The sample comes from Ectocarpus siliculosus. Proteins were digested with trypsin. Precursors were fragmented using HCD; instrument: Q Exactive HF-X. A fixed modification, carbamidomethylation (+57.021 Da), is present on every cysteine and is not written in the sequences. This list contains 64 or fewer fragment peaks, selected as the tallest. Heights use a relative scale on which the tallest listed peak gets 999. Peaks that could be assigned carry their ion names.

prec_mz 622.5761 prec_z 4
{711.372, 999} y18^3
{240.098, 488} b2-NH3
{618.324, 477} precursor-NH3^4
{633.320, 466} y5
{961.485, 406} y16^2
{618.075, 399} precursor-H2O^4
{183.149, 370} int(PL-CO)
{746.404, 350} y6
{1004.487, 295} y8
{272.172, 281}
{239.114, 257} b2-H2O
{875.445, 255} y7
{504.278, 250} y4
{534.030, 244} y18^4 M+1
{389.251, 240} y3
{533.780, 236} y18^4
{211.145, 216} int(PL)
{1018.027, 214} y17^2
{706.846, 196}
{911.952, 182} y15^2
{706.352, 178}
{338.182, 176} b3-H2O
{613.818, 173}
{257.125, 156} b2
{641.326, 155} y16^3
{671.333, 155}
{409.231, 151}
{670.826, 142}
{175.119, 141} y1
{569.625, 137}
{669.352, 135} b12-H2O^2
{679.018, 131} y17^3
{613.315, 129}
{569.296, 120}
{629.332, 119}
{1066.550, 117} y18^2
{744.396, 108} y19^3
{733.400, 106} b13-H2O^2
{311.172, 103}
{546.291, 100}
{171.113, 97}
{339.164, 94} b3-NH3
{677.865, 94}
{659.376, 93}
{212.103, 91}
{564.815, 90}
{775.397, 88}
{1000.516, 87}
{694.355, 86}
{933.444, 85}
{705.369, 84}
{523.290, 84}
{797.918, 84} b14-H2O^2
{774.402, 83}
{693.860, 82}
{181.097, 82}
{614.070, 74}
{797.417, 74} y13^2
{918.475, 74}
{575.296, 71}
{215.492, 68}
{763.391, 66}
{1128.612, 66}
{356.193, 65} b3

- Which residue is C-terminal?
  Arginine, symbol R.

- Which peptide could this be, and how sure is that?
  QQVPLVNDRFSAKEELEDLTR (99%)